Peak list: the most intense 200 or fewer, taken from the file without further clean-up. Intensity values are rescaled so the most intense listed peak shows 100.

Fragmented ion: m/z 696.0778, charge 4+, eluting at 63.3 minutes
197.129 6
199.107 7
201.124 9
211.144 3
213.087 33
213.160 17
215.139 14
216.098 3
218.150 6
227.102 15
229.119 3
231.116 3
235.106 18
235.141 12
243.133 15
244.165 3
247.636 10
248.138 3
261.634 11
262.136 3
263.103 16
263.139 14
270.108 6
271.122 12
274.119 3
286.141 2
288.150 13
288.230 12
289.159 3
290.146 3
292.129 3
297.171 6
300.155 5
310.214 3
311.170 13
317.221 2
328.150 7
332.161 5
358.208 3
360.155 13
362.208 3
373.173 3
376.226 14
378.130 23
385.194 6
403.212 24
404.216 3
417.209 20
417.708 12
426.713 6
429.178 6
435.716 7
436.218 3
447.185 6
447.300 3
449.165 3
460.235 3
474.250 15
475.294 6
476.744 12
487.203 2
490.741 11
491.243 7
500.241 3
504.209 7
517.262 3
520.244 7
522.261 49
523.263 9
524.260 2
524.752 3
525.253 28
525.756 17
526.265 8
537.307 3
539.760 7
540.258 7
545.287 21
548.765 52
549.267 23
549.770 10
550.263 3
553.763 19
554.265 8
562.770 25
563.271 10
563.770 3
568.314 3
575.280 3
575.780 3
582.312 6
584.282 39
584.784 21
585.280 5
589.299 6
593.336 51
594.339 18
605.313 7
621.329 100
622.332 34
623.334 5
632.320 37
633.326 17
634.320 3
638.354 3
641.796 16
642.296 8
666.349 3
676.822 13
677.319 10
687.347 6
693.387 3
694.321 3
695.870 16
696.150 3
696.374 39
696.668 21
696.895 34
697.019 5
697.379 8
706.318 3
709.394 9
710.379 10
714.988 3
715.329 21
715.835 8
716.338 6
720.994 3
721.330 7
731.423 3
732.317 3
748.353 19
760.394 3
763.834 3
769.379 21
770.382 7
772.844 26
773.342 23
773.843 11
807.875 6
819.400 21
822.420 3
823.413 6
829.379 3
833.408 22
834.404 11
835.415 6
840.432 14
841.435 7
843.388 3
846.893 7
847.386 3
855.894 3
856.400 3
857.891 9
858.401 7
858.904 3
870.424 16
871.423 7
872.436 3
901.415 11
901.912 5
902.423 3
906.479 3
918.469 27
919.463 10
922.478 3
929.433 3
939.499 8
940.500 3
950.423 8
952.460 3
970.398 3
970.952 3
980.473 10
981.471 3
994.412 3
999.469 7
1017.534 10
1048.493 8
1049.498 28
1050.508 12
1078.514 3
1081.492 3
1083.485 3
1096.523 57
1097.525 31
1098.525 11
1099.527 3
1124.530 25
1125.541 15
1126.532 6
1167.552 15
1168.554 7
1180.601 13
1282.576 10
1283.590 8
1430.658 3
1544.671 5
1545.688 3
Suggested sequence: MRPHVPDFSGIDFDAPETHSAAPMR
Estimated probability: 99%
Other possibilities: nothing close
Modified residues: none; Elemental formula: C121H181N35O37S2; Monoisotopic mass: 2780.2799 Da; Cleavages seen: 19 of 24; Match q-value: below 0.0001; Source protein: methylmalonyl-CoA mutase (mutB, Q1DA39); Taxon: Myxococcus xanthus
Identified fragments:
197.129,internal VP
199.107,internal PE-CO
213.087,internal PD
227.102,internal PE
229.119,y4-NH3^2+
235.106,internal FS
261.634,b4^2+
262.136,b4^2+ M+1
263.103,internal DF
271.122,b2-NH3
274.119,internal FSG-H2O
286.141,internal GID
288.150,b2
292.129,internal FSG
311.170,b5^2+
328.150,internal PET
360.155,internal PDF
373.173,internal SGID
378.130,internal DFD
385.194,y7^2+
403.212,y3
404.216,y3 M+1
417.209,b7^2+
417.708,b7^2+ M+1
426.713,y8-H2O^2+
435.716,y8^2+
436.218,y8^2+ M+1
447.185,internal PDFS
449.165,internal DFDA
474.250,y4
490.741,b8^2+
491.243,b8^2+ M+1
500.241,y9^2+
504.209,internal PDFSG
522.261,b4
523.263,b4 M+1
525.253,b9-H2O^2+
525.756,b9-H2O^2+ M+1
539.760,y10-H2O^2+
540.258,y10-H2O^2+ M+1
545.287,y5
548.765,y10^2+
549.267,y10^2+ M+1
549.770,y10^2+ M+2
553.763,b10-H2O^2+
554.265,b10-H2O^2+ M+1
562.770,b10^2+
563.271,b10^2+ M+1
563.770,b10^2+ M+2
575.280,y11-H2O^2+
575.780,y11-H2O^2+ M+1
584.282,y11^2+
584.784,y11^2+ M+1
585.280,y11^2+ M+2
593.336,a5
594.339,a5 M+1
621.329,b5
622.332,b5 M+1
623.334,b5 M+2
632.320,y6
633.326,y6 M+1
641.796,y12^2+
642.296,y12^2+ M+1
676.822,b12^2+
677.319,b12^2+ M+1
706.318,y13-H2O^2+
715.329,y13^2+
715.835,y13^2+ M+1
716.338,y13^2+ M+2
720.994,y20^3+
763.834,y14-H2O^2+
769.379,y7
770.382,y7 M+1
772.844,y14^2+
773.342,y14^2+ M+1
773.843,y14^2+ M+2
807.875,b14^2+
829.379,y15^2+
833.408,b7
834.404,b7 M+1
835.415,b7 M+2
843.388,b15^2+
857.891,y16^2+
870.424,y8
871.423,y8 M+1
901.415,y17^2+
901.912,y17^2+ M+1
980.473,b8
981.471,b8 M+1
999.469,y9
1049.498,b9-H2O
1050.508,b9-H2O M+1
1078.514,y10-H2O
1096.523,y10
1097.525,y10 M+1
1098.525,y10 M+2
1099.527,y10 M+3
1124.530,b10
1125.541,b10 M+1
1167.552,y11
1168.554,y11 M+1
1282.576,y12
1283.590,y12 M+1
1544.671,y14
1545.688,y14 M+1

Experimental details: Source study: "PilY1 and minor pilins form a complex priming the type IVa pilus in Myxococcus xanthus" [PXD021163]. Species: Myxococcus xanthus DK 1622. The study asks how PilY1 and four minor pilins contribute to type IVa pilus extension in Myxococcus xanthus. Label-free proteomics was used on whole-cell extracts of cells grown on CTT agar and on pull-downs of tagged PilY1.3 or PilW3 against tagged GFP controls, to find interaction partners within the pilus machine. Conditions of this sample: strain: DK1622 derivative. Digestion protease: trypsin. Instrument for these spectra: Q Exactive.